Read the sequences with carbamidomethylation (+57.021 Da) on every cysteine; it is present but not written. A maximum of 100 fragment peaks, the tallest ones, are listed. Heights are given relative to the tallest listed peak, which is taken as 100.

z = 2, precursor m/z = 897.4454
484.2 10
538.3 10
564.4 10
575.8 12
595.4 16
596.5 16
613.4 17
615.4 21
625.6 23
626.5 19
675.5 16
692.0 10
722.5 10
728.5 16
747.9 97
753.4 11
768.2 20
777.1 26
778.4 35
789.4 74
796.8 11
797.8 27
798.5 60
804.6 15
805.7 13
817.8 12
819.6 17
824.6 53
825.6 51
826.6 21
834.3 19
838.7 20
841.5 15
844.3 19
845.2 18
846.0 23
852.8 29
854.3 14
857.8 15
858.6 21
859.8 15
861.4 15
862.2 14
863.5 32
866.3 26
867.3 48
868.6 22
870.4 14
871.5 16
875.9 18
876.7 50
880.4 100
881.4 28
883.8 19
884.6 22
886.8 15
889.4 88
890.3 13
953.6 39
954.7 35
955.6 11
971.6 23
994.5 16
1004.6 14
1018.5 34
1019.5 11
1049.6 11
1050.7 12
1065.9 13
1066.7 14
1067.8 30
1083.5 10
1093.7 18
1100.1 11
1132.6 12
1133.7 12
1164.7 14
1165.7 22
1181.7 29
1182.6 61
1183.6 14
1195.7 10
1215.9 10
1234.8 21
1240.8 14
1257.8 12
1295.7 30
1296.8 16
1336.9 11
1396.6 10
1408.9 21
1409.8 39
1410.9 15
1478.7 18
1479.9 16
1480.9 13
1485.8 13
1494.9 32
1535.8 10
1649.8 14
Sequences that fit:
#1 SNLANLDLEAQSEVYK, probability 90%
PTMs: none | Elemental formula: C77H124N20O29 | Precursor error: -4.5 ppm | Backbone bonds with an ion: 8 of 15 | Taxon: Staphylococcus aureus | Precursor neutral mass: 1792.876 Da | Order taken from the database: S1-A4, N5-L6, E13-K16
Assignments: 538.3 = y4, 595.4 = b6-18, 613.4 = b6, 625.6 = y5, 728.5 = b7, 753.4 = y6, 824.6 = y7, 841.5 = b8, 889.4 = precursor-17(2+), 953.6 = y8, 1049.6 = y9-17, 1066.7 = y9, 1181.7 = y10, 1408.9 = y12

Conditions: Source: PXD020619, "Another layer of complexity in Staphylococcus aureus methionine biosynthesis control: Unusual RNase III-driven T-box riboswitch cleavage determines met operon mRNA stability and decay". Organism of origin: Staphylococcus aureus subsp. aureus str. Newman. Conditions of this sample: strain: Newman; material: cells; medium: chemically defined medium without methionine; treatment: methionine addition after methionine deprivation; dose: 10 mM methionine; time: 60 min after methionine addition; method: Orbitrap Elite, label-free. Digested with trypsin. The technique used to fragment the peptides was CID. MS2 resolution: low (0.5 m/z tolerance).